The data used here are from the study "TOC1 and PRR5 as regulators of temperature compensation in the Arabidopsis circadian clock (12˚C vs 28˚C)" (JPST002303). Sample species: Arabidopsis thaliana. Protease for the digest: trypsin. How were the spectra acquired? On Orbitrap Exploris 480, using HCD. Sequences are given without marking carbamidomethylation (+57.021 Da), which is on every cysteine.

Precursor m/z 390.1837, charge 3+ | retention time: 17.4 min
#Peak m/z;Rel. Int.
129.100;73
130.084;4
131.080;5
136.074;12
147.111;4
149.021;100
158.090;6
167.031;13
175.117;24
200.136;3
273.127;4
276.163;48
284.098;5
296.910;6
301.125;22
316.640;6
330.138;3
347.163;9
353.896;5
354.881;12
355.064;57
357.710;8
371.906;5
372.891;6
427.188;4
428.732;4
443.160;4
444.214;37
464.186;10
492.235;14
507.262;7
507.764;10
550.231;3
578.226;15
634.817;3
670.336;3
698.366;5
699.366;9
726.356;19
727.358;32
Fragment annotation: 136.07 = immonium Y | 158.09 = y1-NH3 | 175.12 = y1 | 273.13 = a2 | 276.16 = y2 | 301.13 = b2 | 464.19 = b3 | 492.24 = y4 | 550.23 = a4 | 578.23 = b4
Matches:
  YHYNVTDTR, probability 0.99
Modifications: none
Chemical formula: C51H73N15O17
Calculated mass: 1167.5309 Da
Error: -1.4 ppm
Backbone bonds with an ion: 6 of 8
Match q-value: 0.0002
Observed mass: 1167.529 Da
Order not fixed by the main ion series: Y1-H2, T6-D7